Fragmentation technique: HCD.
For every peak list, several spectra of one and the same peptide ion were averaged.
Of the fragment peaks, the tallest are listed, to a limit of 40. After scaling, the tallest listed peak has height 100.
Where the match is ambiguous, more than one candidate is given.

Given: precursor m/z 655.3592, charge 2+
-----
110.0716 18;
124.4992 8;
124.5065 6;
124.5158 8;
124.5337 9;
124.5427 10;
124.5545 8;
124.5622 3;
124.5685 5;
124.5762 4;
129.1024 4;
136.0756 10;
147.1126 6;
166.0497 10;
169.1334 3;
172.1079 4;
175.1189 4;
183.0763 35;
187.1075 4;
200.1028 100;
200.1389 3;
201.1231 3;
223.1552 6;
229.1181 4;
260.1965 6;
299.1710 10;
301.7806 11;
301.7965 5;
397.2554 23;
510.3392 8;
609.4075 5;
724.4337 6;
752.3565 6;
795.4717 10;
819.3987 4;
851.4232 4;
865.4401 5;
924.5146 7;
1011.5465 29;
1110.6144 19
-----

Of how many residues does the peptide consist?
It contains 12 residues.

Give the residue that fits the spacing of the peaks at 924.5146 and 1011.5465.
The observed gap, 87.0319, agrees with the residue mass of serine (S), 87.0320.

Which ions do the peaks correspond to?
| m/z | ion |
|---|---|
| 147.1126 | y1+ +K |
| 260.1965 | y2+ +L |
| 397.2554 | y3+ +H |
| 510.3392 | y4+ +I |
| 609.4075 | y5+ +V |
| 724.4337 | y6+ +D |
| 795.4717 | y7+ +A |
| 924.5146 | y8+ +E |
| 1011.5465 | y9+ +S |
| 1110.6144 | y10+ +V |
| 200.1028 | b2+ +AQ |
| 299.1710 | b3+ +V |
| 129.1024 | y1-H2O+ |
| 183.0763 | b2-NH3+ |
| 172.1079 | a2+ |
| 187.1075 | int(VS) |
| 110.0716 | imm. H |

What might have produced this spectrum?
AQVSEADVIHLK
Conf.: confident